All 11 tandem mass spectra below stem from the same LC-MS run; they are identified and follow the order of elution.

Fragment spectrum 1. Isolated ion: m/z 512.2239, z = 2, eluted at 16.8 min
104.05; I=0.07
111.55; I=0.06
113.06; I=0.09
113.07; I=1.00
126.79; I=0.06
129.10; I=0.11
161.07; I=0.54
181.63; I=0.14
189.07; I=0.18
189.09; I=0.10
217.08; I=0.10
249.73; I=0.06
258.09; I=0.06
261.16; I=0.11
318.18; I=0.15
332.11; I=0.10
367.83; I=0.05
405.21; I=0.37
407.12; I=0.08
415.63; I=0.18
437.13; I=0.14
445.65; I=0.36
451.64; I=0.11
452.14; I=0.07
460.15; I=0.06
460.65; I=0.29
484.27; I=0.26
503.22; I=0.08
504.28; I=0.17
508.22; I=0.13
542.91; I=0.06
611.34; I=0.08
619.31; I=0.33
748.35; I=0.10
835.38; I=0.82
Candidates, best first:
1. GMSEDVSGNK (99%)
Monoisotopic mass: 1022.4339 Da; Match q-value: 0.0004
Marked peaks: 104.05 [Imm-M], 129.10 [y(1)-H2O], 161.07 [a(2)], 189.07 [b(2)], 189.09 [int SE-CO], 217.08 [int SE], 258.09 [b(3)-H2O], 261.16 [y(2)], 318.18 [y(3)], 332.11 [int SED], 405.21 [y(4)], 503.22 [precursor-H2O++], 504.28 [y(5)], 619.31 [y(6)], 748.35 [y(7)], 835.38 [y(8)]

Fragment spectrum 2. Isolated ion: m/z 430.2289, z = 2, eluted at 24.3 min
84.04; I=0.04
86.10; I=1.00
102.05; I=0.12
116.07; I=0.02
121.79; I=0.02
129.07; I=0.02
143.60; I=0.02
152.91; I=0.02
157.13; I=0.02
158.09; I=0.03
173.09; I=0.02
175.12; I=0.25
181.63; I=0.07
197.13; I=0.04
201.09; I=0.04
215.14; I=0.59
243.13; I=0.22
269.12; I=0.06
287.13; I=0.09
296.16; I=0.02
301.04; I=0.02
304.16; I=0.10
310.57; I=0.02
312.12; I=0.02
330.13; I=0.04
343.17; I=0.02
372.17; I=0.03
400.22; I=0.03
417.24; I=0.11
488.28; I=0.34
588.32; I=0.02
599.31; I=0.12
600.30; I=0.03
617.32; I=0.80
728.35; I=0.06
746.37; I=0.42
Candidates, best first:
1. LEEAIER (90%)
2. LEEALER (5%)
Monoisotopic mass: 858.4447 Da; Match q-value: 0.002
Marked peaks (first sequence): 84.04 [Imm-E-H2O], 86.10 [Imm-L/I], 102.05 [Imm-E], 158.09 [y(1)-NH3], 173.09 [int EA-CO], 175.12 [y(1)], 201.09 [int EA], 215.14 [a(2)], 243.13 [b(2)], 287.13 [y(2)-NH3], 304.16 [y(2)], 312.12 [int EEA-H2O], 330.13 [int EEA], 372.17 [b(3)], 400.22 [y(3)-NH3], 417.24 [y(3)], 488.28 [y(4)], 599.31 [y(5)-H2O], 600.30 [y(5)-NH3], 617.32 [y(5)], 728.35 [y(6)-H2O], 746.37 [y(6)]

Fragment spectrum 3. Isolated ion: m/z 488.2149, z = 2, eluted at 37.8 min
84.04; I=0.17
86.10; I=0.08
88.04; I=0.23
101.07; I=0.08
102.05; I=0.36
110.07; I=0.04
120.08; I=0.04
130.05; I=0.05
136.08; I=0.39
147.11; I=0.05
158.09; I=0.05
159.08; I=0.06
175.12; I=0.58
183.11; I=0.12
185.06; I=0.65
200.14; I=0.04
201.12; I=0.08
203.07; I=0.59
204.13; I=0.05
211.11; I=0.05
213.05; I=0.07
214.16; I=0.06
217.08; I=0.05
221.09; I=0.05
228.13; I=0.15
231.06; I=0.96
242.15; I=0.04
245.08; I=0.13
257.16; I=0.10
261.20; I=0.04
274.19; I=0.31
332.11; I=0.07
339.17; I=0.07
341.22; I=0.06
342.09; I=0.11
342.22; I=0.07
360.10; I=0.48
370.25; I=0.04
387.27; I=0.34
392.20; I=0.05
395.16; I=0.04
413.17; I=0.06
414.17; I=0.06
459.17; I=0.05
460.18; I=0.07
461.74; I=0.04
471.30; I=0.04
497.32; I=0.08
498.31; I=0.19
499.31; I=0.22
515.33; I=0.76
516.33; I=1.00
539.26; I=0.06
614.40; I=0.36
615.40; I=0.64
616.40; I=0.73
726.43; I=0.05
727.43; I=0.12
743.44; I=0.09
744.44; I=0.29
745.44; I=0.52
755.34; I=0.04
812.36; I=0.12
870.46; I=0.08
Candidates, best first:
1. YGSEFGMGK (90%)
Monoisotopic mass: 974.4168 Da; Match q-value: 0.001
Marked peaks: 84.04 [Imm-E-H2O], 102.05 [Imm-E], 120.08 [Imm-F], 136.08 [Imm-Y], 147.11 [y(1)], 204.13 [y(2)], 221.09 [b(2)], 392.20 [y(4)], 539.26 [y(5)], 755.34 [y(7)], 812.36 [y(8)]
Likely also present: DDEVQIVR [z=2] - 175.12 [y(1)], 231.06 [b(2)], 274.19 [y(2)], 360.10 [b(3)], 387.27 [y(3)], 459.17 [b(4)], 515.33 [y(4)], 614.40 [y(5)], 743.44 [y(6)]

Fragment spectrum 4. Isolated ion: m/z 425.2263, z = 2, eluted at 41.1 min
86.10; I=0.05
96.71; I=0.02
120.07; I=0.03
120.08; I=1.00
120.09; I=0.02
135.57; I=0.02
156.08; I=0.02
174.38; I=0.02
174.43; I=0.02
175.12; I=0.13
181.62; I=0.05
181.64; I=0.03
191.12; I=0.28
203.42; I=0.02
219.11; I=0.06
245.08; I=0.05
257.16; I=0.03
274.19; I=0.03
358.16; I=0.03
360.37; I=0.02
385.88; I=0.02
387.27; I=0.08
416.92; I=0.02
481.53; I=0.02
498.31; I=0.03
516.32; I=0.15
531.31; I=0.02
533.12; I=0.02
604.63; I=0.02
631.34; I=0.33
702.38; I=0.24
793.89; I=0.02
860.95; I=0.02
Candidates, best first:
1. FADEIVR (99%)
Monoisotopic mass: 848.4392 Da; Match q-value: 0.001
Marked peaks: 86.10 [Imm-L/I], 120.08 [Imm-F], 175.12 [y(1)], 191.12 [a(2)], 219.11 [b(2)], 245.08 [int DE], 257.16 [y(2)-NH3], 274.19 [y(2)], 358.16 [int DEI], 387.27 [y(3)], 516.32 [y(4)], 631.34 [y(5)], 702.38 [y(6)]

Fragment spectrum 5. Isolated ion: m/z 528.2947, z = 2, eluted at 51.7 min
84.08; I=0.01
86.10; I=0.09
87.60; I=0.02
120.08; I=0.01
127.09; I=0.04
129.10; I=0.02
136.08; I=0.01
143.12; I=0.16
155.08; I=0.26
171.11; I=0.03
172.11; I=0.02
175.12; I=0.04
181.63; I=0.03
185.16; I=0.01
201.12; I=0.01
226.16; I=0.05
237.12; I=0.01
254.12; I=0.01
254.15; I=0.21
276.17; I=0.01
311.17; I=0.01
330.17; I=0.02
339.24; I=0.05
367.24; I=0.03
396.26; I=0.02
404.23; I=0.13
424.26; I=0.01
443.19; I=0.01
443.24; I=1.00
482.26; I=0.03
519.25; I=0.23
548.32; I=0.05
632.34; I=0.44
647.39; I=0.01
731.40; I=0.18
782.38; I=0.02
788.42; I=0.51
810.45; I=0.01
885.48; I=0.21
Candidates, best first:
1. GLPGVIDQTR (99%)
Monoisotopic mass: 1054.5771 Da; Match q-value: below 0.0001
Marked peaks: 86.10 [Imm-L/I], 127.09 [int PG-CO], 143.12 [a(2)], 155.08 [int PG], 171.11 [b(2)], 175.12 [y(1)], 254.15 [int PGV], 276.17 [y(2)], 367.24 [int LPGV], 396.26 [a(5)], 404.23 [y(3)], 424.26 [b(5)], 443.24 [y(8)++], 482.26 [int PGVID], 519.25 [y(4)], 632.34 [y(5)], 731.40 [y(6)], 788.42 [y(7)], 885.48 [y(8)]

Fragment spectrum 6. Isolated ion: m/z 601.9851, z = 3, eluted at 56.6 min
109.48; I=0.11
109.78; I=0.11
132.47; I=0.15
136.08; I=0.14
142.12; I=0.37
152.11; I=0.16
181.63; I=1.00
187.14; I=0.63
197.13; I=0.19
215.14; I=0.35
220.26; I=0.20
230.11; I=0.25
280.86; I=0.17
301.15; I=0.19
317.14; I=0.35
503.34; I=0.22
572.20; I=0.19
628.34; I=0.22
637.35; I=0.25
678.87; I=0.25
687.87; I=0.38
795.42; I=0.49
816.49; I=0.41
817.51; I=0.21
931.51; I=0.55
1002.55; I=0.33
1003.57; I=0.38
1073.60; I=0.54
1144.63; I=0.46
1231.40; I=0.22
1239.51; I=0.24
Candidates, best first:
1. LTSETQAAADAELISRK (90%)
Monoisotopic mass: 1802.9374 Da; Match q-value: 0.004
Marked peaks: 187.14 [a(2)], 197.13 [b(2)-H2O], 215.14 [b(2)], 230.11 [int TQ], 301.15 [int TQA], 628.34 [y(12)-NH3++], 678.87 [y(13)-NH3++], 795.42 [y(15)++], 816.49 [y(7)], 931.51 [y(8)], 1002.55 [y(9)], 1073.60 [y(10)], 1144.63 [y(11)]

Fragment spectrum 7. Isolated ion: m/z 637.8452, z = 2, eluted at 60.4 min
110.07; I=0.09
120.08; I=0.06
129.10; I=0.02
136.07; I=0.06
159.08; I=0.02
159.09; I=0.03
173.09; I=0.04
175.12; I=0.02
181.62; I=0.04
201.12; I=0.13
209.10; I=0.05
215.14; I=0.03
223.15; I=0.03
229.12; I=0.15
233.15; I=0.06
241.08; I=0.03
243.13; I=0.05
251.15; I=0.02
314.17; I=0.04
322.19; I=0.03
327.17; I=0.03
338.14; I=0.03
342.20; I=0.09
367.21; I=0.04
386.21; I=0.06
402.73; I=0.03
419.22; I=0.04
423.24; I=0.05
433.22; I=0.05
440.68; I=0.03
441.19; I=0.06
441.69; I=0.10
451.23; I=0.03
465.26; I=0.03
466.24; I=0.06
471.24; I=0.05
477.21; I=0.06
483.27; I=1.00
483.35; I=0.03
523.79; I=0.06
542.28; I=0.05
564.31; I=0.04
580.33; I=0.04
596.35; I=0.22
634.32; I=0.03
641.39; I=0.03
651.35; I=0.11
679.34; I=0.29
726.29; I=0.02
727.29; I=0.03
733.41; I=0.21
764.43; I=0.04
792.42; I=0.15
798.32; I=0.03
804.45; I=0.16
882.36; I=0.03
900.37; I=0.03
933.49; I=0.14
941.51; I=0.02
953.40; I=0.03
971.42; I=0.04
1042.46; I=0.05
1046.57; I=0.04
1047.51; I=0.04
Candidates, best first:
1. DLLEAHIPPGGR (99%)
Monoisotopic mass: 1273.6779 Da; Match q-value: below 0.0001
Marked peaks: 110.07 [Imm-H], 175.12 [y(1)], 201.12 [a(2)], 209.10 [int AH], 215.14 [int LE-CO], 223.15 [int HI-CO], 229.12 [b(2)], 243.13 [int LE], 251.15 [int HI], 314.17 [int LEA], 322.19 [int AHI], 338.14 [int EAH], 342.20 [b(3)], 367.21 [y(7)++], 386.21 [y(4)], 402.73 [y(8)++], 451.23 [int LEAH], 466.24 [y(5)-NH3], 471.24 [b(4)], 483.27 [y(5)], 523.79 [y(10)++], 542.28 [b(5)], 580.33 [y(11)++], 596.35 [y(6)], 651.35 [a(6)], 679.34 [b(6)], 733.41 [y(7)], 764.43 [a(7)], 792.42 [b(7)], 804.45 [y(8)], 933.49 [y(9)], 1046.57 [y(10)]

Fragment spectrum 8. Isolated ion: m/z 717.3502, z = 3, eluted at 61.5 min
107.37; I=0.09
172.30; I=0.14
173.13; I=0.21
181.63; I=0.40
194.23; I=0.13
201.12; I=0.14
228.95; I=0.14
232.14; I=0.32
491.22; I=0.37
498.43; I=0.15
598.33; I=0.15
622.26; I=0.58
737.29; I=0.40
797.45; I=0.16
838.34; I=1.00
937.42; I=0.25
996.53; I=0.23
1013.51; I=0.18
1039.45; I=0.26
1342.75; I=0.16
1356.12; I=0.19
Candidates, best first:
1. IKEQLNAESVTVTDMSGDGR (90%)
Monoisotopic mass: 2149.0321 Da; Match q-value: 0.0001; Source protein: Protein BOLA4, chloroplastic/mitochondrial (BOLA4, Q9LF68); Location: 109-128; Protein's organism: Arabidopsis thaliana
Marked peaks: 173.13 [int VT-CO], 201.12 [int VT], 232.14 [y(2)], 491.22 [y(5)], 622.26 [y(6)], 737.29 [y(7)], 797.45 [b(7)], 838.34 [y(8)], 937.42 [y(9)], 1013.51 [b(9)]

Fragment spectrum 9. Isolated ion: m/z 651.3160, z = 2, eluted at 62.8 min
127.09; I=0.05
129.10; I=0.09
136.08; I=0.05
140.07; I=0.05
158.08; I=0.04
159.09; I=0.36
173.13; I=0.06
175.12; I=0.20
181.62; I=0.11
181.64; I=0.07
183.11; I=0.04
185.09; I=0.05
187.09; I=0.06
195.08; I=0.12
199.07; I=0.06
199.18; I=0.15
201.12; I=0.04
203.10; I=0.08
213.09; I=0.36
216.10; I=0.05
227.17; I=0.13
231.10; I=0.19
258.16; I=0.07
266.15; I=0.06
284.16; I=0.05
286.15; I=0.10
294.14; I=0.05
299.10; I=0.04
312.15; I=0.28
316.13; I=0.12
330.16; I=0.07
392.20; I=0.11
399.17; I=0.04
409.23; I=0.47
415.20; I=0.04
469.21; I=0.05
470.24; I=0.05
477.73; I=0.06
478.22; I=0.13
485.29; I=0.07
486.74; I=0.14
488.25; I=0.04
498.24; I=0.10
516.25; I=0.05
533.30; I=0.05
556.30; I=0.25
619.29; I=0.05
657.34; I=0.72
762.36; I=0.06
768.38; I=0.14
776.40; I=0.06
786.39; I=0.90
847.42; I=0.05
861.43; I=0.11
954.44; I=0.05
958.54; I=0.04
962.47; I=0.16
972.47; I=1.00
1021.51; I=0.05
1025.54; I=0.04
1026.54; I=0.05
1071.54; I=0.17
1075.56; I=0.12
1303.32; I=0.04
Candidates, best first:
1. ETVWETFPHR (99%)
Monoisotopic mass: 1300.6200 Da; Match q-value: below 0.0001
Marked peaks: 159.09 [Imm-W], 173.13 [int TV-CO], 175.12 [y(1)], 183.11 [int TV-H2O], 201.12 [int TV], 203.10 [a(2)], 213.09 [b(2)-H2O], 231.10 [b(2)], 258.16 [int VW-CO], 286.15 [int VW], 312.15 [b(3)-H2O], 316.13 [int WE], 330.16 [b(3)], 392.20 [y(3)-NH3], 409.23 [y(3)], 415.20 [int VWE], 477.73 [y(7)-H2O++], 478.22 [y(7)-NH3++], 486.74 [y(7)++], 488.25 [a(4)], 498.24 [b(4)-H2O], 516.25 [b(4)], 556.30 [y(4)], 657.34 [y(5)], 768.38 [y(6)-H2O], 786.39 [y(6)], 972.47 [y(7)], 1071.54 [y(8)]

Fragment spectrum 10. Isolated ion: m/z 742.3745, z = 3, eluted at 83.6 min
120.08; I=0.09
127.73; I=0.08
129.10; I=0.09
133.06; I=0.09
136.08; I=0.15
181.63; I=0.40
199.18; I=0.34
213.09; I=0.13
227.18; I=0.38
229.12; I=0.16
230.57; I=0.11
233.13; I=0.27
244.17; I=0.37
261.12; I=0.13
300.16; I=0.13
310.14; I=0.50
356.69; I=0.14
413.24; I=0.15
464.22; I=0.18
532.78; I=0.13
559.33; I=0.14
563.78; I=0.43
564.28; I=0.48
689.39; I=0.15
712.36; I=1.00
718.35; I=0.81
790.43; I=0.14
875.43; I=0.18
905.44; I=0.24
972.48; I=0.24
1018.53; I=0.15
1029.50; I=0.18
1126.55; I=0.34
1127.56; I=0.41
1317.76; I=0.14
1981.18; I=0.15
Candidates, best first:
1. LIVEAYTPPDPGPYPQDQPK (90%)
Monoisotopic mass: 2224.1052 Da; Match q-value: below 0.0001
Marked peaks: 129.10 [y(1)-H2O], 136.08 [Imm-Y], 199.18 [a(2)], 213.09 [int PD], 227.18 [b(2)], 229.12 [int VE], 233.13 [int PY-CO], 244.17 [y(2)], 261.12 [int PY], 300.16 [int VEA], 310.14 [int PPD], 413.24 [int IVEA], 464.22 [int PPDPG], 563.78 [y(10)++], 564.28 [y(10)++ M+1], 689.39 [b(6)], 712.36 [y(6)], 718.35 [y(13)++], 790.43 [b(7)], 875.43 [y(7)], 972.48 [y(8)], 1029.50 [y(9)], 1126.55 [y(10)], 1127.56 [y(10) M+1]

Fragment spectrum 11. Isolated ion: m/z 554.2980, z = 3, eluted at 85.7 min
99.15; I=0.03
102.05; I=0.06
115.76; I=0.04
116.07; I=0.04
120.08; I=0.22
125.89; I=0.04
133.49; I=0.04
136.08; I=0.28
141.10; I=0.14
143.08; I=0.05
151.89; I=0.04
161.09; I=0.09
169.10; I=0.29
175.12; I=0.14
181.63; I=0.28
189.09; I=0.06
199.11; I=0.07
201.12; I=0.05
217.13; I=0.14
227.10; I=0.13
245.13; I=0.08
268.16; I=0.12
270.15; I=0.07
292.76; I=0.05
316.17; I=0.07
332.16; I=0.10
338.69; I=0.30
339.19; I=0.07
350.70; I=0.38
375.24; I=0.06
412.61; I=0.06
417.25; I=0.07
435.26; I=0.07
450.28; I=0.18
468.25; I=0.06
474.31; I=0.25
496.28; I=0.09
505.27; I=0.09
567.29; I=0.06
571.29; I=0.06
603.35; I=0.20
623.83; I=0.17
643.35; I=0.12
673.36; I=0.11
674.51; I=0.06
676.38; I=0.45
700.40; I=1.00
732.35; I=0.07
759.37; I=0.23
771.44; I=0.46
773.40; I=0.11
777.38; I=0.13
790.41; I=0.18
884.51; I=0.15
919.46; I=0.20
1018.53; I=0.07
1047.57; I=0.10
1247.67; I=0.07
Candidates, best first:
1. STVGTPAYIAPEVLSR (90%)
Monoisotopic mass: 1659.8832 Da; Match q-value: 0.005
Marked peaks: 102.05 [Imm-E], 136.08 [Imm-Y], 141.10 [int PA-CO], 161.09 [a(2)], 169.10 [int PA], 175.12 [y(1)], 189.09 [b(2)], 199.11 [int TP], 201.12 [int TV], 227.10 [int PE], 245.13 [y(2)-NH3], 270.15 [b(3)-H2O], 332.16 [int PAY], 350.70 [y(6)++], 375.24 [y(3)], 474.31 [y(4)], 603.35 [y(5)], 700.40 [y(6)], 759.37 [b(8)-H2O], 771.44 [y(7)], 777.38 [b(8)], 884.51 [y(8)]

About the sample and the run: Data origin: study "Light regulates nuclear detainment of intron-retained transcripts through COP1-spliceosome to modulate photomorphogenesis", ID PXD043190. Sample: Arabidopsis thaliana. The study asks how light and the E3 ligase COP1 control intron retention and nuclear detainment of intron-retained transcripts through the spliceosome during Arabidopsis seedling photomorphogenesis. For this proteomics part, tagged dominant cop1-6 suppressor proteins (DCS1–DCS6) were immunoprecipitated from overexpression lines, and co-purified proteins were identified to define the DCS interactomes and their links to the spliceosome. Conditions of this sample: genotype: DCS1 overexpression (YFP tag); treatment: immunoprecipitation bait DCS1 (YFP tag). Protease for the digest: trypsin. Spectra from Orbitrap Fusion, fragmentation method HCD.